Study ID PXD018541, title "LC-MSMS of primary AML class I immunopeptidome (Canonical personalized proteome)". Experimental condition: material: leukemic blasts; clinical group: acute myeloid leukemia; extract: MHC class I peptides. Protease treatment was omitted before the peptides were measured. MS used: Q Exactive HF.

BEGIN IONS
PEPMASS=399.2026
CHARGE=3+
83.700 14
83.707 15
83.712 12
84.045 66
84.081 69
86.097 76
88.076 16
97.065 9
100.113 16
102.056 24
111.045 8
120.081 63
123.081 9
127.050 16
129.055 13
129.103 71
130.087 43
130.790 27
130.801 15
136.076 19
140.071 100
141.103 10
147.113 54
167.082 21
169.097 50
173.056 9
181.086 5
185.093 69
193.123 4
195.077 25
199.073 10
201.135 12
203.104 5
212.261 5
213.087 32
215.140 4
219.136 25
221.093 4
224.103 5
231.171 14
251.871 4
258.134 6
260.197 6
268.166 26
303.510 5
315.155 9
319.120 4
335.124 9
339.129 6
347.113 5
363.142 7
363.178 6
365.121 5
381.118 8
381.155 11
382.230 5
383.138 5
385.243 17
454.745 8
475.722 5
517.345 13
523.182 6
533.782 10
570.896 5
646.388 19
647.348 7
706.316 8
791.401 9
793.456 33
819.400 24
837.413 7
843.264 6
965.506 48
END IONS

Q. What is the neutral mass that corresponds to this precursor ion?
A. By the relation M = (m/z − 1.00728) × 3, M is 1194.586 Da.

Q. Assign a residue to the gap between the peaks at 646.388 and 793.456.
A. The gap equals 147.068 and corresponds to phenylalanine (F), which has a residue mass of 147.068.

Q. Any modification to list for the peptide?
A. No, there is none to report.

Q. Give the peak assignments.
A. 147.113 (y1 +K); 260.197 (y2 +L); 517.345 (y4 +RT); 646.388 (y5 +E); 793.456 (y6 +F); 454.745 (y7^2 +D); 965.506 (y8 +G); 533.782 (y9^2 +T); 129.103 (y1-H2O); 130.087 (y1-NH3); 213.087 (b2-H2O); 102.056 (a1); 203.104 (a2); 84.045 (imm. E-H2O); 84.081 (imm. K-NH3); 86.097 (imm. L/I); 120.081 (imm. F)

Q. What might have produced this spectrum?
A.
#1 ETGDFERTLK (very strong)

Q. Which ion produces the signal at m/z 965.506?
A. m/z 965.506 is labelled y8, which refers to the last 8 residues (GDFERTLK), charge 1+.

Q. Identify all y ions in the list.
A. y1, y2, y4, y5, y6, y7, y8 and y9.

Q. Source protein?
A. Platelet-activating factor acetylhydrolase IB subunit beta (PAFAH1B1, P43034), residues 138 to 147.